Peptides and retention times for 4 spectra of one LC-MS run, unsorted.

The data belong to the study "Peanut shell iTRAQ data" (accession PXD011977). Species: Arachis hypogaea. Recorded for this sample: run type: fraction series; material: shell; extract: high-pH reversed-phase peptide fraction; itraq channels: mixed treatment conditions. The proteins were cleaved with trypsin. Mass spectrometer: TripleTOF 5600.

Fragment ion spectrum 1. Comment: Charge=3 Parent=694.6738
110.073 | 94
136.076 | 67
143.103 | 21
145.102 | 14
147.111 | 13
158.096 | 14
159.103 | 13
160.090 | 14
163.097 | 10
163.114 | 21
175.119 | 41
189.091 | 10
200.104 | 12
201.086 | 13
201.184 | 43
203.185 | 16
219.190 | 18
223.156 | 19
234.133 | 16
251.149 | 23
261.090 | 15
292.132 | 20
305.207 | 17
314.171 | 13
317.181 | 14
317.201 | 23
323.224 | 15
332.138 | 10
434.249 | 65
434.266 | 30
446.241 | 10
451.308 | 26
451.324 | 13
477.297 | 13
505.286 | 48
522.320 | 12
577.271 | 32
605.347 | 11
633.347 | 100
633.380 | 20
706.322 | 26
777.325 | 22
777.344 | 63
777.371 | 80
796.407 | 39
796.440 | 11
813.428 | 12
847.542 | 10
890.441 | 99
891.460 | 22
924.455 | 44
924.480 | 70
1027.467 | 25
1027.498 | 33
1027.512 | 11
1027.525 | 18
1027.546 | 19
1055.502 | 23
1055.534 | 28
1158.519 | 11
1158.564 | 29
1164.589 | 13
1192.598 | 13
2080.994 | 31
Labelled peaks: Imm-H = 110.073; Imm-Y = 136.076; y3^2+ = 159.103; y1 = 175.119; int(AE) = 201.086; int(HL-CO) = 223.156; int(HL) = 251.149; int(EM) = 261.090; int(LAE) = 314.171; b1 = 434.249; y4 = 446.241; a2 = 477.297; b2 = 505.286; y5 = 577.271; a3 = 605.347; b3 = 633.347; y6 = 706.322; y7 = 777.344; b4 = 796.407; y8 = 890.441; b5 = 924.480; y9 = 1027.498; a6 = 1027.512; b6 = 1055.502; y10 = 1158.519
Assignment: [+304.2054]-EAQYQMHLAEMEAAR (0.99)
Elution time: 17.6 minutes

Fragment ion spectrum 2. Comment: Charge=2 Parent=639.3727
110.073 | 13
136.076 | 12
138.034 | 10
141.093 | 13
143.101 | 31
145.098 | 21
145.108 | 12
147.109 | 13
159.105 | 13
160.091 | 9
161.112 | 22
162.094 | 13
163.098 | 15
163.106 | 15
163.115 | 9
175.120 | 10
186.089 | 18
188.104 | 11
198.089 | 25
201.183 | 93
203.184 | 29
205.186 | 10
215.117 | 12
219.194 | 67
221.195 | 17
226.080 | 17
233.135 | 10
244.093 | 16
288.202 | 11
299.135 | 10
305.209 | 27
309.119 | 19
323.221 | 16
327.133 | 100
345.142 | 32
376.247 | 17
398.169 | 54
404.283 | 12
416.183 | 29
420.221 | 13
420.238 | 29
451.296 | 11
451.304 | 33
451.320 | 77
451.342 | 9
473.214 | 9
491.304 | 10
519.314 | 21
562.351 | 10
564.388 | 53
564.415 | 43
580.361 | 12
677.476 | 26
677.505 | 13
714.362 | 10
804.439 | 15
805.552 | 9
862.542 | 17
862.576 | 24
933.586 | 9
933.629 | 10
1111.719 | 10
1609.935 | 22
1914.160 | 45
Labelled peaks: b2-H2O = 226.080; b2 = 244.093; b3-H2O = 327.133; b3 = 345.142; b4-H2O = 398.169; b4 = 416.183; y1 = 451.320; y3 = 677.476; y4 = 805.552; y5 = 862.576; y6 = 933.586
Assignment: [+42.0106]-SNTAGQIIK[+304.2054] (0.99)
Elution time: 11.4 minutes

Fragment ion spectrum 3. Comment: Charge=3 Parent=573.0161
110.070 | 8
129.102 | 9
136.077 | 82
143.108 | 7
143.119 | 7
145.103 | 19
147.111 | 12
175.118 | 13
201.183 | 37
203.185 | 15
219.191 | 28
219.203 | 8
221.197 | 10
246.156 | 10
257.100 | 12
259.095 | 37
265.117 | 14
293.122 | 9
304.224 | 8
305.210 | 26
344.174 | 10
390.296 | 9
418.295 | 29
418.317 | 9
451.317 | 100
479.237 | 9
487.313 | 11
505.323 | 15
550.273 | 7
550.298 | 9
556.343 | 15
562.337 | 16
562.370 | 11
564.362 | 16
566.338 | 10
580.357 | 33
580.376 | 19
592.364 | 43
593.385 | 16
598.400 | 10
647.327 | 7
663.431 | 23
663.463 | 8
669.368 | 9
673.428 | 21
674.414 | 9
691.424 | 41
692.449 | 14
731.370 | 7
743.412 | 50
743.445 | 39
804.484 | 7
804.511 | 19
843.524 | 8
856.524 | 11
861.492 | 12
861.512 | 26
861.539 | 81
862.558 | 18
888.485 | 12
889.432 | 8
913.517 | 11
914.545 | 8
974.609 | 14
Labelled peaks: Imm-Y = 136.077; tag ion = 305.210; a1 = 390.296; b1 = 418.295; y1 = 451.317; b2-H2O = 487.313; b2 = 505.323; y2-H2O = 562.337; a3 = 564.362; y2 = 580.357; b3 = 592.364; a4 = 663.431; b4-H2O = 673.428; b4 = 691.424; y3 = 743.412; b5 = 804.511; b6-H2O = 843.524; y4 = 856.524; b6 = 861.539; y5 = 913.517; b7 = 974.609
Assignment: [+304.2054]-LSSVLGIYEK[+304.2054] (0.99)
Elution time: 36.0 minutes

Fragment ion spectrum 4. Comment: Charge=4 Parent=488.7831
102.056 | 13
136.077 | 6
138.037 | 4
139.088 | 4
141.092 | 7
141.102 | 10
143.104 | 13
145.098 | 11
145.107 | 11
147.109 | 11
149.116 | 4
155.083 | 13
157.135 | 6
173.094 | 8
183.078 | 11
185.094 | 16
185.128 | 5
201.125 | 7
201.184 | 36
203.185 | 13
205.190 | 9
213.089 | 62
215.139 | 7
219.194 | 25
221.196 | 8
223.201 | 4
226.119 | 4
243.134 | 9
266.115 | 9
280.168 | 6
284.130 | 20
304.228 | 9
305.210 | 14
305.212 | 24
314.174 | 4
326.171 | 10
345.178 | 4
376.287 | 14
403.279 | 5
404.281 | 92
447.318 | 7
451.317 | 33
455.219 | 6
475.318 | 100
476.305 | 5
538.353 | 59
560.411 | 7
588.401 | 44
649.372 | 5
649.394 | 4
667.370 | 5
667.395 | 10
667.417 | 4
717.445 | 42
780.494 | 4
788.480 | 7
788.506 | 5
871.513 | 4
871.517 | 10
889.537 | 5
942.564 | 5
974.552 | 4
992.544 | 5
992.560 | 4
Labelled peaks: Imm-E = 102.056; int(AT-CO) = 145.098; int(AT-H2O) = 155.083; int(AL-CO) = 157.135; int(AT) = 173.094; int(PD-CO) = 185.094; int(AL) = 185.128; int(PD) = 213.089; int(LE-CO) = 215.139; int(LE) = 243.134; tag ion = 305.212; int(PDL) = 326.171; a1 = 376.287; b1 = 404.281; a2 = 447.318; y1 = 451.317; b2 = 475.318; y2 = 538.353; a3 = 560.411; b3 = 588.401; y3-H2O = 649.372; y3 = 667.395; b4 = 717.445; b5 = 788.480; b6-H2O = 871.517; b6 = 889.537; b7-H2O = 942.564; y6-H2O = 974.552; y6 = 992.560
Assignment: [+304.2054]-VALEATAPDLESK[+304.2054] (0.99)
Elution time: 20.4 minutes